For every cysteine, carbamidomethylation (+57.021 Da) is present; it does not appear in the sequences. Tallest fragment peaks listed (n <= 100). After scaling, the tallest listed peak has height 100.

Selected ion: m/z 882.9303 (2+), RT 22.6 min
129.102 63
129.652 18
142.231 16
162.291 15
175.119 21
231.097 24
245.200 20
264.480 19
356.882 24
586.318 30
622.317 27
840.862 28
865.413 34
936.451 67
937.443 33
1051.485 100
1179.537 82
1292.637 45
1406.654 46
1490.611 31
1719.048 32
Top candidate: TEKNLQDAFAGESQAR - near certain, 99%
Mods: none | Molecular formula: C73H117N23O28 | Precursor mass error: +1.2 ppm | Explained intensity: 52% | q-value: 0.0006 | Source protein: Rubrerythrin (HMP0721_1894, E6MIQ9) | Residues: 17-32 | Taxon: Pseudoramibacter alactolyticus | Measured neutral mass: 1763.846 Da | Order not fixed by the main ion series: T1-E2, N4-L5, F9-A15
Assignments: 175.119 (y1), 231.097 (b2), 586.318 (b5), 865.413 (y8), 936.451 (y9), 1051.485 (y10), 1179.537 (y11), 1406.654 (y13)

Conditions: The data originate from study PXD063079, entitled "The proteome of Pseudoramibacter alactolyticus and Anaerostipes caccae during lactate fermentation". Species in the dataset: Anaerostipes caccae and Pseudoramibacter alactolyticus. Recorded for this sample: material: cells; time: mid-exponential phase. The peptides come from proteins digested with trypsin. Spectra were acquired by HCD fragmentation; the instrument was Q Exactive.